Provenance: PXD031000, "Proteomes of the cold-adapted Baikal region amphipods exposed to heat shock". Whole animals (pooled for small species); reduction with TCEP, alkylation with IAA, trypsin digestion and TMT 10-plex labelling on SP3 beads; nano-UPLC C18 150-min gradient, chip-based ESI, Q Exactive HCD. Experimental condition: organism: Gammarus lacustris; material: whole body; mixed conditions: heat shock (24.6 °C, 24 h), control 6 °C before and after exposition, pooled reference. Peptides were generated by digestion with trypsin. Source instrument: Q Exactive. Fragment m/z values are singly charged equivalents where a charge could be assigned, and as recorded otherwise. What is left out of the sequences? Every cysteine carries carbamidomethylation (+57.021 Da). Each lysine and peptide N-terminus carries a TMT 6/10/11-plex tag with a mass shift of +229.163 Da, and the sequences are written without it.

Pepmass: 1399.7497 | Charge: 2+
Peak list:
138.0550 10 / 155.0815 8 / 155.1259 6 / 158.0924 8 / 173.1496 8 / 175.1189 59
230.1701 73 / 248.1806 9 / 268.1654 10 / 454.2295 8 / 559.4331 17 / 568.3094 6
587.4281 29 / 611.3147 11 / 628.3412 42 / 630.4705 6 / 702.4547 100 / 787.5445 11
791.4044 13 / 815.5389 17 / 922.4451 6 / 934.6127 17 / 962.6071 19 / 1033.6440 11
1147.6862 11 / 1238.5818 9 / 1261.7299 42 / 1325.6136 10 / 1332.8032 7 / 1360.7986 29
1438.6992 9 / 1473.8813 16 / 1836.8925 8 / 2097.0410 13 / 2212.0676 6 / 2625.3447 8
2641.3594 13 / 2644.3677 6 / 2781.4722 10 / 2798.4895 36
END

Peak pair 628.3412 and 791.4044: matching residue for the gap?
The gap amounts to 163.0632; the matching residue is tyrosine (Y) at residue mass 163.0633.

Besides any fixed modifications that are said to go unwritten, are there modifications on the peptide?
The answer is no.

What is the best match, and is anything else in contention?
KDLFANNVLSGGTTMYPGIADR, probability 99%

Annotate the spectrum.
internal PG 155.0815
y1-NH3 158.0924
y1 175.1189
whole tag 230.1701
internal PGI 268.1654
internal PGIAD 454.2295
a1 559.4331
b1 587.4281
y6-NH3 611.3147
y6 628.3412
b2 702.4547
a3 787.5445
y7 791.4044
b3 815.5389
y8 922.4451
a4 934.6127
b4 962.6071
b5 1033.6440
b6 1147.6862
y12 1238.5818
b7 1261.7299
y13 1325.6136
a8 1332.8032
b8 1360.7986
y14 1438.6992
b9 1473.8813
y18 1836.8925
y20 2097.0410
y21 2212.0676
precursor 2798.4895